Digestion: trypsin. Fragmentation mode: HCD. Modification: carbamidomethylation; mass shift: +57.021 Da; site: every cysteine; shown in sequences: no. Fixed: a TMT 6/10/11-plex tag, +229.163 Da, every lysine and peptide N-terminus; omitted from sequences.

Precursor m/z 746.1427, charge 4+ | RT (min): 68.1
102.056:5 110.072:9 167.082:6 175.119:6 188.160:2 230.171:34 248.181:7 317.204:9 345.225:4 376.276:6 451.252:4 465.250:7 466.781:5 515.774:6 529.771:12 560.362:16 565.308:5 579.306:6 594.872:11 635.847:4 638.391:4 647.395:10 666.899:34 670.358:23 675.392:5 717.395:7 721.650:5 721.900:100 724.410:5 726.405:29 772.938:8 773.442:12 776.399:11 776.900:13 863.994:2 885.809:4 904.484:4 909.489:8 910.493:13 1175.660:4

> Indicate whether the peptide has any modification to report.
Yes, the following: phosphorylation on S10.

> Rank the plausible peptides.
SPERTEEVLS[Phospho]PDGSPSKSPSK [99%]

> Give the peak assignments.
376.276 (y1), 560.362 (y3), 647.395 (y4), 594.872 (y7²⁺), 638.391 (y8²⁺), 666.899 (y9²⁺), 724.410 (y10²⁺), 772.938 (y11²⁺), 317.204 (b1), 465.250 (b6²⁺), 529.771 (b7²⁺), 579.306 (b8²⁺), 635.847 (b9²⁺), 863.994 (y13-H3PO4²⁺), 670.358 (b10-H3PO4²⁺), 776.399 (b12-H3PO4²⁺), 721.650 (precursor-H3PO4⁴⁺), 102.056 (imm E), 230.171 (intact tag), 773.442 (y11²⁺ iso1), 776.900 (b12-H3PO4²⁺ iso1)

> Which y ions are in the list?
y1, y3, y4, y7, y8, y9, y10 and y11.

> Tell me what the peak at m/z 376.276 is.
The ion y1 accounts for m/z 376.276: the last residue (K), charge 1+.

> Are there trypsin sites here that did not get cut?
The chain stayed uncut after R4 and K17, which makes 2.

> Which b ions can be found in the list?
b1, b6, b7, b8 and b9.